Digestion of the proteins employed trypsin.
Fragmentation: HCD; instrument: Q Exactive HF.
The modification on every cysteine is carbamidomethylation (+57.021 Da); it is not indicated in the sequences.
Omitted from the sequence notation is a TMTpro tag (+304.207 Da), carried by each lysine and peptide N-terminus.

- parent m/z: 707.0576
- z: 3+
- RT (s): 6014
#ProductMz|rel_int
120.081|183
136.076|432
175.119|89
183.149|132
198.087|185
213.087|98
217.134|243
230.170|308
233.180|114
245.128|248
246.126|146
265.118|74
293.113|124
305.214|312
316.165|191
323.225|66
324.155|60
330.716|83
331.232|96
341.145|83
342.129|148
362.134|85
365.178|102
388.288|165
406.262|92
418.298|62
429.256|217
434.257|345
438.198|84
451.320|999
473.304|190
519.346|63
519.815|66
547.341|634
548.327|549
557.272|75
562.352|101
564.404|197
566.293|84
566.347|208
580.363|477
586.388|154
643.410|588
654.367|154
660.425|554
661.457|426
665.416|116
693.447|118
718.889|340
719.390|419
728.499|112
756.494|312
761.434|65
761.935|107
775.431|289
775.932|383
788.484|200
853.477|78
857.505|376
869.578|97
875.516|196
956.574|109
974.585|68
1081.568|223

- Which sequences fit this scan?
  - EILQSVYECIEK (prob. 99%)

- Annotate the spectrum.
  imm Y 136.08
tag ion 305.21
a1 406.26
b1 434.26
y1 451.32
a2 519.35
b2 547.34
y2-H2O 562.35
y2 580.36
b3 660.43
y3 693.45
b4 788.48
y4 853.48
b5-H2O 857.51
b5 875.52
b6-H2O 956.57
b6 974.59

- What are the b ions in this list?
  b1, b2, b3, b4, b5 and b6.

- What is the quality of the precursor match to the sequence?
  With a calculated m/z of 707.0582, the error comes to -0.9 ppm.

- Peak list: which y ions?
  y1, y2, y3 and y4.

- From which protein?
  Glycerol kinase (Gk, Q63060), residues 59 to 70.